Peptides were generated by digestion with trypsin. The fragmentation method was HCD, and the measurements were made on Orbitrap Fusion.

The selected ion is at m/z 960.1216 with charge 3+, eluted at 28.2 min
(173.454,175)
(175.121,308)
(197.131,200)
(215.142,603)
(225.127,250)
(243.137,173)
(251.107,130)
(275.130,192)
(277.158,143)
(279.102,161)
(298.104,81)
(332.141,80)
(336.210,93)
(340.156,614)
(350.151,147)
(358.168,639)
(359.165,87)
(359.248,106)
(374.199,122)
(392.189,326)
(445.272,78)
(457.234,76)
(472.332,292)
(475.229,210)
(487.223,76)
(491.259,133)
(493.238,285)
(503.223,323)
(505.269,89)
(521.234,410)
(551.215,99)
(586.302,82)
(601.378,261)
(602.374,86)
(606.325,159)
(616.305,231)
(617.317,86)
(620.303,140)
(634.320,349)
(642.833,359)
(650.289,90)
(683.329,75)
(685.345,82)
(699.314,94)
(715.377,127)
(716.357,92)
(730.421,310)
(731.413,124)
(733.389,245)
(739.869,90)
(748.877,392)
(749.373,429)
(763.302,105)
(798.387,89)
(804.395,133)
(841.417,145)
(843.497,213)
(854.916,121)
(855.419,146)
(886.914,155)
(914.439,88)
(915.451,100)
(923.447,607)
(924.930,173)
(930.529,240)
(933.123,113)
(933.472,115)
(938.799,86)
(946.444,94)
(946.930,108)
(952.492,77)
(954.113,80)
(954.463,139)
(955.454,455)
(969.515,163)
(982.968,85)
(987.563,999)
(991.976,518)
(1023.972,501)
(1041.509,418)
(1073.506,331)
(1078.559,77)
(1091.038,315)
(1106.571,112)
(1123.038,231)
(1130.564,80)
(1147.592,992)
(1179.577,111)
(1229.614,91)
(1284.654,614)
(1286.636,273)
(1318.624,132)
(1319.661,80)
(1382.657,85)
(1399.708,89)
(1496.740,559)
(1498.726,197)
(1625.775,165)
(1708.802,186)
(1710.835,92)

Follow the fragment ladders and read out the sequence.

From precursor m/z 960.1216 and charge 3+, the neutral mass comes to 2877.343 Da.

y fragments, read from the C-terminus, starting with one water and one proton (19.018):
y1 175.121: +156.103 = R
y3 359.248: +184.127 = a gap consistent with A + L/I
y4 472.332: +113.084 = L/I
y5 601.378: +129.046 = E
y6 730.421: +129.043 = E
y7 843.497: +113.076 = L/I
y8 930.529: +87.032 = S
y9 987.563: +57.034 = G
y10 1147.592: +160.029 = C(+57.02)
y11 1284.654: +137.062 = H
y13 1496.740: +212.086 = a gap consistent with D + P
y14 1625.775: +129.035 = E
From the final y ion to the whole peptide (MH+): 1252.58 = unidentified residues

b series, N-terminal end first, starting from the mass of a proton (1.007):
b2 243.137: +242.130 = a gap consistent with E + L/I, or K + N
b3 358.168: +115.031 = D
b4 521.234: +163.066 = Y
b5 634.320: +113.086 = L/I
b6 733.389: +99.069 = V
b8 969.515: +236.126 = a gap consistent with H + V
b9 1106.571: +137.056 = H
b11 1382.657: +276.086 = a gap consistent with E + M(+15.99)

Between the cleavages of b 1106.571 and y 1625.775, by the precursor mass: 147.01 = M(+15.99)

So far the sequence reads <gap 242.130>DYLV<gap 236.126>HM[+15.9949]E<gap 212.086>HC[+57.0215]GSLEEL<gap 184.127>R, with masses in place of the unread parts. Each L may be isoleucine.

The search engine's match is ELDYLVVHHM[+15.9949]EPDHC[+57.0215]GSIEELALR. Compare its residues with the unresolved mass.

242.130 = EL (calculated 242.127)
236.126 = VH (calculated 236.127)
212.086 = PD (calculated 212.080)
184.127 = AL (calculated 184.121)
Peptide mass: 2877.343 Da (calculated).

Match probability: 99%
Matched peaks: 175.12 -> y1, 359.25 -> y3, 472.33 -> y4, 601.38 -> y5, 730.42 -> y6, 843.50 -> y7, 930.53 -> y8, 987.56 -> y9, 1147.59 -> y10, 1284.65 -> y11, 642.83 -> y11²⁺, 1399.71 -> y12, 1496.74 -> y13, 748.88 -> y13²⁺, 1625.78 -> y14, 886.91 -> y15²⁺, 955.45 -> y16²⁺, 1023.97 -> y17²⁺, 1073.51 -> y18²⁺, 1123.04 -> y19²⁺, 1179.58 -> y20²⁺, 1318.62 -> y22²⁺, 243.14 -> b2, 358.17 -> b3, 521.23 -> b4, 634.32 -> b5, 733.39 -> b6, 969.52 -> b8, 1106.57 -> b9, 1382.66 -> b11, 1130.56 -> y10-NH3, 739.87 -> y13-H2O²⁺, 804.40 -> y14-H2O²⁺, 854.92 -> y15-CH4SO²⁺, 923.45 -> y16-CH4SO²⁺, 946.44 -> y16-H2O²⁺, 946.93 -> y16-NH3²⁺, 991.98 -> y17-CH4SO²⁺, 1041.51 -> y18-CH4SO²⁺, 1091.04 -> y19-CH4SO²⁺, 1286.64 -> y22-CH4SO²⁺, 225.13 -> b2-H2O, 340.16 -> b3-H2O, 503.22 -> b4-H2O, 616.31 -> b5-H2O, 715.38 -> b6-H2O, 215.14 -> a2, 493.24 -> a4, 606.33 -> a5, 938.80 -> precursor-CH4SO³⁺, 954.11 -> precursor-H2O³⁺, 954.46 -> precursor-NH3³⁺, 251.11 -> int(DY-CO), 275.13 -> int(HH), 277.16 -> int(YL), 279.10 -> int(DY), 336.21 -> int(VVH), 350.15 -> int(PDH), 374.20 -> int(VHH), 392.19 -> int(LDY), 491.26 -> int(DYLV), 505.27 -> int(LDYL), 749.37 -> y13²⁺ iso1, 855.42 -> y15-CH4SO²⁺ iso1